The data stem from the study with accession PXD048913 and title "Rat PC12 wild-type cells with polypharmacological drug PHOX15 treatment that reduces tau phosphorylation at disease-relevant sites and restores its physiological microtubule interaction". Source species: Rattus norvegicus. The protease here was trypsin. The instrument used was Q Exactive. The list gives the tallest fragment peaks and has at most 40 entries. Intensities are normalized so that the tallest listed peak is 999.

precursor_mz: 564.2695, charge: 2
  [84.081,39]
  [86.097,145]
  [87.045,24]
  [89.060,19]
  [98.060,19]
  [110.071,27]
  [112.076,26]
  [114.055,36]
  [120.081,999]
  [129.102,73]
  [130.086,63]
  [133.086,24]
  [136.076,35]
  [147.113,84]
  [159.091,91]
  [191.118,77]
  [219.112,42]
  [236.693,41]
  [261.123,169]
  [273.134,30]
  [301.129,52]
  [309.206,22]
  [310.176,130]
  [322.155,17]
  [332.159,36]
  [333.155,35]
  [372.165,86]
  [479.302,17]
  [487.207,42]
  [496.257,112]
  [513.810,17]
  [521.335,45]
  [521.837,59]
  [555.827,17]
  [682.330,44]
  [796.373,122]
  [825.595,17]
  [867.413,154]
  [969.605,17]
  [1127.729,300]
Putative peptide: [+42.0106]-AFANWWYK
Conf.: 0.99
Modifications: acetylation on the N-terminus; Chemical formula: C58H70N12O12; Share of listed intensity explained: 75%; Backbone bonds with an ion: 7 of 7; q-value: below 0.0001; Protein's organism: Rattus norvegicus; Order not fixed by the main ion series: none
Matched peaks: 120.081 Imm-F, 261.123 b2, 867.413 y6, 310.176 y2, 796.373 y5, 496.257 y3, 159.091 Imm-W, 372.165 int(ANW), 147.113 y1, 191.118 int(FA-CO), 129.102 y1-H2O, 130.086 y1-NH3, 301.129 int(NW), 682.330 y4, 219.112 int(FA), 487.207 int(NWW), 84.081 Imm-K-NH3, 114.055 b1, 332.159 b3, 333.155 y4-NH3 2+, 136.076 Imm-Y, 273.134 int(NW-CO)